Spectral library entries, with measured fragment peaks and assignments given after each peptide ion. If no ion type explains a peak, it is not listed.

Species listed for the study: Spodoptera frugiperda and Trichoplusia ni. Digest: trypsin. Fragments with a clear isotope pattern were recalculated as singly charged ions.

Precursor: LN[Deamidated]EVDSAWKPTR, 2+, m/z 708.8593
"175.12","7"(y1) "217.08","4"(internal N[Deamidated]E-CO) "229.12","19"(b2) "245.08","16"(internal N[Deamidated]E)
"330.17","8"(a3) "344.14","5"(internal N[Deamidated]EV) "358.16","19"(b3) "373.22","61"(y3)
"423.23","5"(y7++) "501.31","24"(y4) "530.28","14"(y9++) "594.81","18"(y10++)
"643.80","4"(y11-NH3++) "687.40","37"(y5) "758.43","12"(y6) "827.44","5"(y7-H2O)
"845.47","50"(y7) "960.49","100"(y8) "1059.56","73"(y9) "1188.61","6"(y10)
"1303.63","92"(y11)
Conf.: 0.99